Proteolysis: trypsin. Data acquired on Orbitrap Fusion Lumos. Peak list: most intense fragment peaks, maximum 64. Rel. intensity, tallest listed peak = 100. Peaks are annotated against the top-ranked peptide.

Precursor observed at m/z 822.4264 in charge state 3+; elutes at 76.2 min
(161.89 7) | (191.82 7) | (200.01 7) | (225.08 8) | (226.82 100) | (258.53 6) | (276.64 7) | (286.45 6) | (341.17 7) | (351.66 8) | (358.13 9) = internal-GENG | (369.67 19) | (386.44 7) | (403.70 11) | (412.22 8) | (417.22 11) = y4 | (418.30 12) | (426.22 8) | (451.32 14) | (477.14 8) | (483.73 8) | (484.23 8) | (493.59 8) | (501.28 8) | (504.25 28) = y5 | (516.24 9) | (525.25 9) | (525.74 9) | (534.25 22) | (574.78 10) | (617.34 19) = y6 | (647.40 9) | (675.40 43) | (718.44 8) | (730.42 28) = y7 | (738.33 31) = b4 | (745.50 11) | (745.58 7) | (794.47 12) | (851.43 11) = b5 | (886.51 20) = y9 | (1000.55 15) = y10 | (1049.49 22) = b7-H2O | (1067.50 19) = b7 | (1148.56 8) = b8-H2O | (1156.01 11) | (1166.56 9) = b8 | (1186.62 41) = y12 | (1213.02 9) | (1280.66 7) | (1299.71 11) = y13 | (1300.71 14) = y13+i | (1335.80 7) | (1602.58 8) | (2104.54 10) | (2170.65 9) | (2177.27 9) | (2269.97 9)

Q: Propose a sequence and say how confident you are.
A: {"[TMTpro]-M[Oxidation]DNGLDTVIGENGVLLSGGQR": 0.99}

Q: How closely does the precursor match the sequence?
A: Calculation gives m/z 822.4257, hence an error of +0.9 ppm.